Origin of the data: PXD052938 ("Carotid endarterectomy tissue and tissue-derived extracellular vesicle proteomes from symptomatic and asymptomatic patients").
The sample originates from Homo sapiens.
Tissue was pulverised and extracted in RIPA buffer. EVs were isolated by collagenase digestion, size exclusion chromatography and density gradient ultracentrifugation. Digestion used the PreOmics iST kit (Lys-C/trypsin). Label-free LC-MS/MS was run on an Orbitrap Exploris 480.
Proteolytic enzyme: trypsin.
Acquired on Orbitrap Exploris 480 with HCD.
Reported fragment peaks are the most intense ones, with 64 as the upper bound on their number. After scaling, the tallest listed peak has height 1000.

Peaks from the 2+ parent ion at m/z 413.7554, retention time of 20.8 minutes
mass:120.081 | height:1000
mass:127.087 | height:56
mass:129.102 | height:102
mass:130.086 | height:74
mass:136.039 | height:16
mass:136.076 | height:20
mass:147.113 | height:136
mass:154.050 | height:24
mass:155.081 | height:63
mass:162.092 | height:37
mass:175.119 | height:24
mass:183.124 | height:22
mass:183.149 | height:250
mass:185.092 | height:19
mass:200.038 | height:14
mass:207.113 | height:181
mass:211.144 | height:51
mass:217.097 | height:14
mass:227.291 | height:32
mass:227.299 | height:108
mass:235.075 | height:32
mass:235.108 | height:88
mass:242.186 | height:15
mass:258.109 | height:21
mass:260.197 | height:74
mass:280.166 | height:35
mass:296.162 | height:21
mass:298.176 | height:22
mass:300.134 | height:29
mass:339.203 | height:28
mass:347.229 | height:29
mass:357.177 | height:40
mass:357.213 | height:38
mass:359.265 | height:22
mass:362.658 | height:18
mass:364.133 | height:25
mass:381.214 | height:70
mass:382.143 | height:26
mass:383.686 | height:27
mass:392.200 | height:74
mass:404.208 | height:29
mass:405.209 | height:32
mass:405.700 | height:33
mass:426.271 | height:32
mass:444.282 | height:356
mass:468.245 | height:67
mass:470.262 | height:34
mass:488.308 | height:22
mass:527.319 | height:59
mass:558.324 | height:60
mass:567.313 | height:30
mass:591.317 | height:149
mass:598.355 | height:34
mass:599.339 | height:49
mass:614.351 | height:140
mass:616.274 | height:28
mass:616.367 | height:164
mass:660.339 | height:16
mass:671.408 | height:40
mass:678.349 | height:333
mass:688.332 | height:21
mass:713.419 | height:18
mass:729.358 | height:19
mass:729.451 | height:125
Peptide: PIQEVLK
Confidence: 90%
Alternative assignments: none close
Chemical formula: C38H67N9O11 | Backbone bonds with an ion: 6 of 6 | Neutral mass: 825.496 Da | Order not shown by the fragments: none
Marked peaks: [(147.113, "y1 +K"), (260.197, "y2 +L"), (359.265, "y3 +V"), (488.308, "y4 +E"), (616.367, "y5 +Q"), (729.451, "y6 +I"), (211.144, "b2 +PI"), (339.203, "b3 +Q"), (468.245, "b4 +E"), (567.313, "b5 +V"), (129.102, "y1-H2O"), (130.086, "y1-NH3"), (242.186, "y2-H2O"), (598.355, "y5-H2O"), (599.339, "y5-NH3"), (183.149, "a2"), (357.177, "internal QEV"), (470.262, "internal IQEV")]
Apparently also in the isolation window: FSM[+15.9949]PSLK (2+, m/z 413.21): b2 235.108, y3 347.229, b3 382.143, y4 444.282, y5 591.317, y6 678.349